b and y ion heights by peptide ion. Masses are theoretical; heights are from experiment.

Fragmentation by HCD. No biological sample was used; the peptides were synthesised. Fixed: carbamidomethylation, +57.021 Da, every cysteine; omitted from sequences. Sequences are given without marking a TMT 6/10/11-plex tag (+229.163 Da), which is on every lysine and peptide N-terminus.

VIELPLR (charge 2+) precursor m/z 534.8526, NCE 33
-----
[175.1190, 90%] <y1>
[329.2386, 33%] <b1>
[385.2558, 6%] <y3>
[442.3227, 20%] <b2>
[498.3398, 51%] <y4>
[571.3653, 100%] <b3>
[627.3824, 9%] <y5>
[684.4493, 95%] <b4>
[740.4665, 43%] <y6>
[781.5021, 6%] <b5>
[894.5862, 35%] <b6>
-----

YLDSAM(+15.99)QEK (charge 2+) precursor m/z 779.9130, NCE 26
-----
[376.2757, 1%] <y1>
[393.2336, 1%] <b1>
[506.3176, 1%] <b2>
[621.3445, 5%] <b3>
[779.4137, 17%] <b5>
[780.4123, 100%] <y4>
[938.4814, 3%] <y6>
-----

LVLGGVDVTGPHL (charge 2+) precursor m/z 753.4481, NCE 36
-----
[269.1608, 58%] <y2>
[343.2543, 67%] <b1>
[366.2136, 56%] <y3>
[423.2350, 47%] <y4>
[442.3227, 66%] <b2>
[524.2827, 34%] <y5>
[555.4067, 39%] <b3>
[612.4282, 17%] <b4>
[623.3511, 24%] <y6>
[669.4497, 31%] <b5>
[687.9008, 29%] <b12++>
[738.3781, 6%] <y7>
[768.5181, 25%] <b6>
[837.4465, 1%] <y8>
[883.5450, 100%] <b7>
[894.4680, 3%] <y9>
[951.4894, 10%] <y10>
[982.6135, 24%] <b8>
[1064.5735, 8%] <y11>
[1083.6611, 20%] <b9>
[1140.6826, 30%] <b10>
[1163.6418, 8%] <y12>
-----

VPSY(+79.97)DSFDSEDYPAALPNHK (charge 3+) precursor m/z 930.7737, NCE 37
-----
[257.1710, 7%] <y2++>
[314.1924, 4%] <y3++>
[329.2386, 48%] <b1>
[362.7188, 19%] <y4++>
[376.2757, 42%] <y1>
[419.2608, 6%] <y5++>
[454.7794, 3%] <y6++>
[513.3347, 33%] <y2>
[538.8243, 8%] <y8++>
[620.3560, 3%] <y9++>
[627.3776, 10%] <y3>
[724.4304, 100%] <y4>
[756.3531, 6%] <b4>
[837.5144, 10%] <y5>
[871.3800, 15%] <b5>
[908.5515, 9%] <y6>
[958.4120, 16%] <b6>
[979.5886, 4%] <y7>
[1076.6414, 16%] <y8>
[1105.4805, 10%] <b7>
[1220.5074, 13%] <b8>
[1307.5394, 3%] <b9>
[1551.6090, 13%] <b11>
[1714.6722, 4%] <b12>
-----

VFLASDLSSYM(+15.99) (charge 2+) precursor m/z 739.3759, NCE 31
-----
[166.0532, 100%] <y1>
[329.1166, 53%] <y2>
[329.2386, 9%] <b1>
[416.1486, 9%] <y3>
[476.3070, 9%] <b2>
[503.1806, 4%] <y4>
[589.3911, 17%] <b3>
[660.4282, 20%] <b4>
[747.4603, 8%] <b5>
[862.4872, 60%] <b6>
[975.5712, 19%] <b7>
[1062.6033, 16%] <b8>
[1149.6353, 6%] <b9>
[1312.6986, 3%] <b10>
-----